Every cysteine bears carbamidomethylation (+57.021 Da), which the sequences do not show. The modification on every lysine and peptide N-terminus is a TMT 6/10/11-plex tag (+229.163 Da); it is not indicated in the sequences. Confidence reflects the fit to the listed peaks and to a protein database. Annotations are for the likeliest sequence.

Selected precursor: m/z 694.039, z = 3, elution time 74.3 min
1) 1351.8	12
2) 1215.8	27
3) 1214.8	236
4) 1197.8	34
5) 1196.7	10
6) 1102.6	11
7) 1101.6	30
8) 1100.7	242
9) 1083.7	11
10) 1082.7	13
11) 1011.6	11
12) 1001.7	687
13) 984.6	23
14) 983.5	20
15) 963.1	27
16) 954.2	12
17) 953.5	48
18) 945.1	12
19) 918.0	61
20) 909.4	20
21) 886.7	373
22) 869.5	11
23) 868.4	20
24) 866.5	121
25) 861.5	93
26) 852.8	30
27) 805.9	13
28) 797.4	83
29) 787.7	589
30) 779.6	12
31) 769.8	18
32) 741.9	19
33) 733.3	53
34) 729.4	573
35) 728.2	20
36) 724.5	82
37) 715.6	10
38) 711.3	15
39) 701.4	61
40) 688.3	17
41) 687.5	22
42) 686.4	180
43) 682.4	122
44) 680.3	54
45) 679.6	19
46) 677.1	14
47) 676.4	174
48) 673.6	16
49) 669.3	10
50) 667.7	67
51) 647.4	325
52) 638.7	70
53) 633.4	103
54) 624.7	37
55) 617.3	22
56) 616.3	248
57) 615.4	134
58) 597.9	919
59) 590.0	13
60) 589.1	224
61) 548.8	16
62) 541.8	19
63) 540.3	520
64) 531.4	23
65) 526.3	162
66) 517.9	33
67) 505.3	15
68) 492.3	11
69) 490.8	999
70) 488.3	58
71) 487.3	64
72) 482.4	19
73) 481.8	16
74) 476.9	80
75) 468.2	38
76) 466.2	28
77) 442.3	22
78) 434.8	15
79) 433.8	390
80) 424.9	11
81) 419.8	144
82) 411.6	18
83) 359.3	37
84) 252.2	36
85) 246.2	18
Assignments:
  487.3 y4
  615.4 y5 +Q
  686.4 y6 +A
  787.7 y7 +T
  886.7 y8 +V
  1001.7 y9 +D
  1100.7 y10 +V
  1214.8 y11 +N
  676.4 y12²⁺ +H
  616.3 b3 +EEQ
  729.4 b4 +I
  866.5 b5 +H
  433.8 b5²⁺
  490.8 b6²⁺ +N
  540.3 b7²⁺ +V
  597.9 b8²⁺ +D
  647.4 b9²⁺ +V
  918.0 b14²⁺
  953.5 b15²⁺ +A
  983.5 y9-H2O
  984.6 y9-NH3
  1197.8 y11-NH3
  589.1 b8-H2O²⁺
  797.4 y14²⁺ or b12²⁺
  861.5 y15²⁺ or b13²⁺
  617.3 b3 iso1
  687.5 y6 iso1
  1101.6 y10 iso1
  1215.8 y11 iso1
Interpretation: EEQIHNVDVTAQQIAR (99%)
Modifications: only the fixed ones
Formula: C85[13C]4H147N26[15N]O30
Monoisotopic mass: 2079.0912 Da
Matched intensity: 80%
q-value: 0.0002
From protein: Carbamate kinase (PAPYR_6208, A0ABQ8UFR7)
Neutral mass: 2079.095 Da

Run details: Source organism: Paratrimastix pyriformis. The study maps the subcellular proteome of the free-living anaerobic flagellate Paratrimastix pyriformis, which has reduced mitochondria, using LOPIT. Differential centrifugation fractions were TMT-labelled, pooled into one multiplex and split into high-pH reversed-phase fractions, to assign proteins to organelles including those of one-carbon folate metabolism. Experimental condition: material: cells; tmt channels: differential centrifugation subcellular fractions (LOPIT). Proteolytic enzyme: trypsin. Instrument: Orbitrap Fusion, CID. Fragment masses are of low resolution, good to about 0.5 m/z.